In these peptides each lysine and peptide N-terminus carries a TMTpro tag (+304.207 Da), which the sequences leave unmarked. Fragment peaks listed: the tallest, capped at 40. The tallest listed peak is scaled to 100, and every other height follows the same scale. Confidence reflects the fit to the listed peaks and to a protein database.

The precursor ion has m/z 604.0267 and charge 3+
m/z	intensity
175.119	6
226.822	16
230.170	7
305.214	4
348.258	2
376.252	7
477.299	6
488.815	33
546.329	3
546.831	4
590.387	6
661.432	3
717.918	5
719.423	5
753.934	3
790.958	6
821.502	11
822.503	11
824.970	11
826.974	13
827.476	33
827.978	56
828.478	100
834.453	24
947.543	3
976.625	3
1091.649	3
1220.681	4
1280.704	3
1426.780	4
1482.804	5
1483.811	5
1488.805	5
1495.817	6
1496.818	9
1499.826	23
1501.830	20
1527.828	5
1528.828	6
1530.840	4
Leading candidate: ATLEDLGQAKR
Assignment confidence: 0.99
Mods: only the fixed ones; Formula: C66[13C]14H138N18[15N]4O24; Matched intensity: 24%; Bond coverage: 7 of 10; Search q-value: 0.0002
Assigned peaks: y1 175.119 | y6 976.625 | y6^2 488.815 | y7 1091.649 | y7^2 546.329 | y8 1220.681 | y10^2 717.918 | b1 376.252 | b2 477.299 | b3 590.387 | b4 719.423 | b5 834.453 | b6 947.543 | y3-NH3 661.432 | a1 348.258 | tag ion 305.214

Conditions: Proteins were subjected to digestion with trypsin. Spectrometer: Orbitrap Fusion Lumos.